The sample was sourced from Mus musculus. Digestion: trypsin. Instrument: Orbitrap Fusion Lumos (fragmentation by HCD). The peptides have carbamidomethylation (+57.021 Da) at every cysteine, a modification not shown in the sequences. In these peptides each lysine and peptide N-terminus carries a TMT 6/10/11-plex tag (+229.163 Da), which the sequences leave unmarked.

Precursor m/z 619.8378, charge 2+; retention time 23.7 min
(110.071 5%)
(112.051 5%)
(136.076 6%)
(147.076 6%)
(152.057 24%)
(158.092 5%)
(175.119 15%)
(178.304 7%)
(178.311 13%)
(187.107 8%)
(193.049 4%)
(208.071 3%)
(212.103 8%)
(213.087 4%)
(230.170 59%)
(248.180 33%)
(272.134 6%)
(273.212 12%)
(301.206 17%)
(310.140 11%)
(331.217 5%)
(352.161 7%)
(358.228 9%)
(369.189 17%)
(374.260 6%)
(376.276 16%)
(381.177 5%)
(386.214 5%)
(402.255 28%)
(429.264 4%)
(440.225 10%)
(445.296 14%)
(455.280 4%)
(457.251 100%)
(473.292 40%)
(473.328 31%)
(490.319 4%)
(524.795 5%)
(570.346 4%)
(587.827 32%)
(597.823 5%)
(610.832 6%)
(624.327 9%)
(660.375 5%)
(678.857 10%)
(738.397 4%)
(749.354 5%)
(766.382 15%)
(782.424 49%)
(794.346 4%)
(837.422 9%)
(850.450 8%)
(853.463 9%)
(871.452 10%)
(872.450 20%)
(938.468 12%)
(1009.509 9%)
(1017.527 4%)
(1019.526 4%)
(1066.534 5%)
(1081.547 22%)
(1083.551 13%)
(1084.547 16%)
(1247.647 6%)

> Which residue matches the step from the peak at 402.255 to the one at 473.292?
A gap of 71.037 fits alanine (A), residue mass 71.037.

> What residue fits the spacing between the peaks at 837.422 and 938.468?
With a residue mass of 101.048, threonine (T) matches the gap of 101.046.

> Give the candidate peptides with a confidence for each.
ATAPPDAPNR
Reliability: 0.99

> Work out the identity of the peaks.
y1	175.119
y3	386.214
y4	457.251
y7	766.382
y8	837.422
y9	938.468
b1	301.206
b2	402.255
b3	473.292
b4	570.346
b6	782.424
b7	853.463
y1-NH3	158.092
y2-NH3	272.134
y3-NH3	369.189
y4-NH3	440.225
y7-NH3	749.354
b3-H2O	455.280
a1	273.212
a2	374.260
a3	445.296
precursor-H2O(2+)	610.832
int(PN)	212.103
int(PD)	213.087
int(PPD)	310.140
int(APPD)	381.177
whole tag	230.170

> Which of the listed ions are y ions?
y1, y3, y4, y7, y8 and y9.